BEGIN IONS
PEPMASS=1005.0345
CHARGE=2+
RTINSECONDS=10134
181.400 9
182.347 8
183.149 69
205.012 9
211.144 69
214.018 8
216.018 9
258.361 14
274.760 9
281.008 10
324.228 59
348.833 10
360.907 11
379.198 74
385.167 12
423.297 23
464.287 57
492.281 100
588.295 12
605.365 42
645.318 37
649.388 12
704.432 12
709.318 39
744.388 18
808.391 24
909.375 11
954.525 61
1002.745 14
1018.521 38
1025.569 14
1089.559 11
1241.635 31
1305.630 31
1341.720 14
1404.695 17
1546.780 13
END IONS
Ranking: {"[Gln->pyro-Glu]-QAVPLLVSEAPIVGTGM[Oxidation]EAK": 0.90}
Mods: cyclisation to pyroglutamate on the N-terminus and oxidation on M17; Chemical formula: C89H149N21O29S; Error: -0.3 ppm; Explained intensity: 68%; Bond coverage: 8 of 19; Source protein: DNA-directed RNA polymerase subunit beta (rpoB, Q8KG15); Order not fixed by the main ion series: Q1-P4, S8-E9, P11-I12, G14-K20
Marked peaks: 324.228 int. PLL, 379.198 b(4), 423.297 int. VPLL, 464.287 a(5), 492.281 b(5), 588.295 y(6)-CH4SO, 605.365 b(6), 645.318 y(7)-CH4SO, 704.432 b(7), 709.318 y(7), 744.388 y(8)-CH4SO, 808.391 y(8), 954.525 y(10)-CH4SO, 1018.521 y(10), 1089.559 y(11), 1241.635 y(13)-CH4SO, 1305.630 y(13), 1404.695 y(14)

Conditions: Source species: Chlorobaculum tepidum TLS. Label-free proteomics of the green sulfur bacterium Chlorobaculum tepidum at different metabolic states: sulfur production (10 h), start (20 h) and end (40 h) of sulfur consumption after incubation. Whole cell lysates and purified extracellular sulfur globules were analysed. The sample: material: whole cell lysate; time: 40 hours post incubation. Digestion of the proteins employed trypsin. The method of fragmentation was HCD.